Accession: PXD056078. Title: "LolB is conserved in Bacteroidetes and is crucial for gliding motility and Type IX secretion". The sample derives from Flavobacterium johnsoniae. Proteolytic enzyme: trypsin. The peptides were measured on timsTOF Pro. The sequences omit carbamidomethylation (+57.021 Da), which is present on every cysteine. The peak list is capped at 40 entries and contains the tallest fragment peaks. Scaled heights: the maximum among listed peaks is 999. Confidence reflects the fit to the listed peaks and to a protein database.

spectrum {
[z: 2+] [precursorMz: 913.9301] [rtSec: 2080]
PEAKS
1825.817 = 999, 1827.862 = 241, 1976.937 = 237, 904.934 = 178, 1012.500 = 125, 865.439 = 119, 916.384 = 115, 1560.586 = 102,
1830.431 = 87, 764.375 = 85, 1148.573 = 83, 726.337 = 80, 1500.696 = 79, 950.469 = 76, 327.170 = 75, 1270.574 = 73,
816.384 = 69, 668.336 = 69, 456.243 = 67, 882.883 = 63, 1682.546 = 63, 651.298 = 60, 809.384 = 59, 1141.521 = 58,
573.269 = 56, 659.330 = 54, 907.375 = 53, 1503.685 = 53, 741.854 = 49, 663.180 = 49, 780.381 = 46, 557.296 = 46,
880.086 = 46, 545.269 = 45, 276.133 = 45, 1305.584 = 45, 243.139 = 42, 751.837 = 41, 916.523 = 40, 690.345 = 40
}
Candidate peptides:
#1 NVIETEEFTINDTSSK (prob. 99%)
Elemental formula: C77H123N19O32
Explained intensity: 24%
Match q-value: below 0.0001
Protein's organism: Flavobacterium johnsoniae
Observed mass: 1825.846 Da
Residues whose order the peaks leave open: N1-I3, N11-K16
Annotation: 456.243 b4 | 557.296 b5 | 651.298 y6 | 668.336 b6-H2O | 764.375 y7 | 865.439 y8 | 904.934 prec-H2O^2 | 1012.500 y9 | 1141.521 y10 | 1270.574 y11 | 1500.696 y13